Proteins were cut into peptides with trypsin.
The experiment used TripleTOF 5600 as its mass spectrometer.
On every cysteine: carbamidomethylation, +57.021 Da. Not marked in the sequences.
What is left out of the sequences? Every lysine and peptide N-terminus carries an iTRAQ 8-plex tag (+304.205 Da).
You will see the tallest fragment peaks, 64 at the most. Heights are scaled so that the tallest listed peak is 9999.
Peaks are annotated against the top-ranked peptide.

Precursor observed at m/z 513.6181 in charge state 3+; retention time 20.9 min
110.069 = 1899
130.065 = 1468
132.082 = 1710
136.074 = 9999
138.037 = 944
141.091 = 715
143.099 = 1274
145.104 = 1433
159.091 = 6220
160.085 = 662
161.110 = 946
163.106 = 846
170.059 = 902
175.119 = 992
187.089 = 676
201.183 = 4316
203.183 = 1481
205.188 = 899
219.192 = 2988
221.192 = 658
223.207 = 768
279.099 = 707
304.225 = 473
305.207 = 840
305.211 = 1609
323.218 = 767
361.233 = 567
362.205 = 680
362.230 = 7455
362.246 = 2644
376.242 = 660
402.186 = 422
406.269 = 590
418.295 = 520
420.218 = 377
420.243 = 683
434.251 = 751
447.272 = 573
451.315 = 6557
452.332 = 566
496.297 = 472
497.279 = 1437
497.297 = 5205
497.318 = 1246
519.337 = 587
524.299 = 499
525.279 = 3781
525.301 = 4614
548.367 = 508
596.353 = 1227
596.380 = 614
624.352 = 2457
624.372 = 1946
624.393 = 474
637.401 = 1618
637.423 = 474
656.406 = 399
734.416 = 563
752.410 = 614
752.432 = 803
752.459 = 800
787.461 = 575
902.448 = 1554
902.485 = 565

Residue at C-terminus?
K, that is, lysine.

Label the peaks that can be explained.
imm Y (136.074), imm W (159.091), int YD (279.099), b1 (362.230), y1 (451.315), a2 (497.297), b2 (525.301), a3 (596.380), b3 (624.372), y2 (637.401), y3-H2O (734.416), y3 (752.432), b5 (902.448)

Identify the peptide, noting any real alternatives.
GYVYDWK
Certainty: 99%

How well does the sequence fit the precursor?
The calculated m/z is 513.6203, so the error is -4.3 ppm.

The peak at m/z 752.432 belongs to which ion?
m/z 752.432 is due to y3, that is, the last 3 residues (DWK), charge 1+.

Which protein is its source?
phenylalanine--tRNA ligase (Ahy_B03g068108, A0A445A8T5), residues 98 to 104; number of other genes with the same peptide: 1.